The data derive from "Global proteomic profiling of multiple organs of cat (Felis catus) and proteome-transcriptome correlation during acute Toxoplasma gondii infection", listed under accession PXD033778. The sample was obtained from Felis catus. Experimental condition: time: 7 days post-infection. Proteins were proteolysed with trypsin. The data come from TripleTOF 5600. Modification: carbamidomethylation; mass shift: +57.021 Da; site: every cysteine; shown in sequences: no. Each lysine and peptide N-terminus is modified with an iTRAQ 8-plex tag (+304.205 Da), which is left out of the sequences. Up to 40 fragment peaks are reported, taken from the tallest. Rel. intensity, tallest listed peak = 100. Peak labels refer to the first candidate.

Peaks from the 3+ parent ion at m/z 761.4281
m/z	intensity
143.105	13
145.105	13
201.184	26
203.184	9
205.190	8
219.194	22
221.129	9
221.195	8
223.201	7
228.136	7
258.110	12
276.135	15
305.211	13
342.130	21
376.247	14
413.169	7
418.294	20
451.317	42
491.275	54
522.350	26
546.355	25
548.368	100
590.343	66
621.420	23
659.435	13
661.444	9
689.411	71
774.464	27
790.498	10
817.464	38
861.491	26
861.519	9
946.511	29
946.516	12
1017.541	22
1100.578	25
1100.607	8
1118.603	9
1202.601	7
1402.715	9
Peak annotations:
| m/z | ion |
|---|---|
| 258.110 | int. QE |
| 276.135 | int. FQ |
| 305.211 | whole tag |
| 376.247 | b1 |
| 451.317 | y1 |
| 491.275 | b2 |
| 548.368 | y2 |
| 590.343 | b3 |
| 661.444 | y3 |
| 689.411 | b4 |
| 790.498 | y4 |
| 817.464 | b5 |
| 946.516 | b6 |
| 1017.541 | b7 |
| 1100.578 | b8-H2O |
| 1118.603 | b8 |
Top hit: ADVVQEATFQVELPK
Chance of being right: 0.99
Runners-up: none
Mods: only the fixed ones | Monoisotopic mass: 2281.2779 Da | Precursor mass error: -6.8 ppm | Explained intensity: 58% | Bonds covered: 12 of 14 | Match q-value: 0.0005 | Protein: Inter-alpha-trypsin inhibitor heavy chain 4 (ITIH4, A0ABI7XZM6) | Location: 116-130 | Observed mass: 2281.262 Da